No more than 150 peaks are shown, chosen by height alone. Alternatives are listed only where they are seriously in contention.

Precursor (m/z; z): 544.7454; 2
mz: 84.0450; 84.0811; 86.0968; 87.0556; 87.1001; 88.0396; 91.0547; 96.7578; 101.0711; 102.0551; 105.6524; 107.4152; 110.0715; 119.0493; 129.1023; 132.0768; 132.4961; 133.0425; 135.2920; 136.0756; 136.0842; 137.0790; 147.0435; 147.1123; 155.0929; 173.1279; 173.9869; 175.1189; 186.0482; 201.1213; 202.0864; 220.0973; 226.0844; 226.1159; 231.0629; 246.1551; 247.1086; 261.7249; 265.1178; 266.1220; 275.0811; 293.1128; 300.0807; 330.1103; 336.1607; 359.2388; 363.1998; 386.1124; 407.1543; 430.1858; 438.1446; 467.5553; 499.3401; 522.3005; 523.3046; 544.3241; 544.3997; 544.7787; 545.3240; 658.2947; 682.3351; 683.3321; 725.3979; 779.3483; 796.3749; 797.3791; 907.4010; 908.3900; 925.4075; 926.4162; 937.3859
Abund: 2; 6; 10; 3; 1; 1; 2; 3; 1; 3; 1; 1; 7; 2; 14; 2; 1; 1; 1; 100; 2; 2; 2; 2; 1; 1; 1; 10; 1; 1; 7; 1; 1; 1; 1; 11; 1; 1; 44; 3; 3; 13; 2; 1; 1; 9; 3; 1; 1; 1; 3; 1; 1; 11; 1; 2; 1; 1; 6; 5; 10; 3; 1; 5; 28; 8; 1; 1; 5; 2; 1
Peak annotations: 84.05 imm(E-H2O) | 86.10 imm(L/I) | 87.06 imm(N) | 87.10 imm(L/I) M+1 | 102.06 imm(E) | 133.04 imm(C(cam)) | 136.08 imm(Y) | 137.08 imm(Y) M+1 | 175.12 y1 | 246.16 y2 | 265.12 a2 | 266.12 a2 M+1 | 275.08 internal-NC(+57.02) | 293.11 b2 | 359.24 y3 | 407.15 b3 | 438.14 internal-NC(+57.02)Y | 522.30 y4 | 523.30 y4 M+1 | 682.34 y5 | 683.33 y5 M+1 | 779.35 y6-NH3 | 796.37 y6 | 797.38 y6 M+1 | 907.40 y7-H2O | 908.39 y7-NH3 | 925.41 y7 | 926.42 y7 M+1
Candidates:
  YENC(+57.02)YIAR 99%
Molecular formula: C47H69N13O15S
Share of listed intensity explained: 76%
Bonds covered: 7 of 7
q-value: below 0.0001
Source protein: phosphoenolpyruvate carboxykinase (GTP) (TRIADDRAFT_49773, B3RIR2)
Residues: 58-65
Measured neutral mass: 1087.476 Da
Order not fixed by the main ion series: none

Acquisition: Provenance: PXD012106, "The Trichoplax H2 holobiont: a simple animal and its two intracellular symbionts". The sample was taken from Trichoplax sp. H2. The sample: material: whole animals. Proteolytic enzyme: trypsin. The instrument was Q Exactive, and the fragmentation method was HCD.